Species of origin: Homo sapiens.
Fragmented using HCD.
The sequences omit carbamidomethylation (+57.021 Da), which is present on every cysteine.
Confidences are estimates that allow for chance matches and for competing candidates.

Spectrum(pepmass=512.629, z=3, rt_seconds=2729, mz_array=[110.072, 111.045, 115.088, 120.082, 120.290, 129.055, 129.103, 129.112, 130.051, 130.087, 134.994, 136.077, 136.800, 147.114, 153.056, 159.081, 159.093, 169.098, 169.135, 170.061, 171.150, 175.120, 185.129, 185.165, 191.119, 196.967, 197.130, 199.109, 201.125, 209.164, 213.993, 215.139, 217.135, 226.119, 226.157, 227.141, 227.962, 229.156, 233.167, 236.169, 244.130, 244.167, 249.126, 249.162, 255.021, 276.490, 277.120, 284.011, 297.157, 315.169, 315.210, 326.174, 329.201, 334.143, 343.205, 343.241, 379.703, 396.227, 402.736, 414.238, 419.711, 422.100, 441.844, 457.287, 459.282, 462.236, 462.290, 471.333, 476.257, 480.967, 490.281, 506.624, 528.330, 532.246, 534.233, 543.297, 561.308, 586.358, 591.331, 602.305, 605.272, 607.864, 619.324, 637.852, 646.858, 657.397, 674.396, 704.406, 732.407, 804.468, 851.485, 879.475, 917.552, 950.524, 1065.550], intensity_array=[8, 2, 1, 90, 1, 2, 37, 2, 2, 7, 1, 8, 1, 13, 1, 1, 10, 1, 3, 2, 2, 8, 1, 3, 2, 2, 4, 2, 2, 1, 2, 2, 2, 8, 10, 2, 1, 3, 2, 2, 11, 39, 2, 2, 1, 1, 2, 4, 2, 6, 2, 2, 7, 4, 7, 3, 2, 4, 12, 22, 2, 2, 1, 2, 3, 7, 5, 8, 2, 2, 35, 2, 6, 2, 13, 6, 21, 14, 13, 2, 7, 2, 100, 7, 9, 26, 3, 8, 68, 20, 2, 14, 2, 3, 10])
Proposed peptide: RVSFELFADKVPK (high)
Chemical formula: C72H114N18O19; Theoretical neutral mass: 1534.8508 Da; Matched intensity: 76%; Bond coverage: 9 of 12; Protein: Peptidyl-prolyl cis-trans isomerase A (PPIA, P62937); Precursor neutral mass: 1534.865 Da
Fragment annotation:
immonium F 120.082
y1-H2O 129.103
a1 129.112
y1-NH3 130.087
y1 147.114
int VP-CO 169.135
int VP 197.130
y2-H2O 226.157
y2-NH3 227.141
y4++ 236.169
int DK 244.130
y2 244.167
int FE-CO 249.126
int FE 277.120
int ADK 315.169
y6++ 329.201
int FAD 334.143
y3 343.241
y7++ 402.736
int ADKV 414.238
y8++ 459.282
int FADK 462.236
y4 471.333
b4 490.281
precursor-H2O+++ 506.624
y5 586.358
a5 591.331
b5 619.324
b11-H2O++ 637.852
b11++ 646.858
y6 657.397
b6 732.407
y7 804.468
a7 851.485
b7 879.475
y8 917.552
b8 950.524
b9 1065.550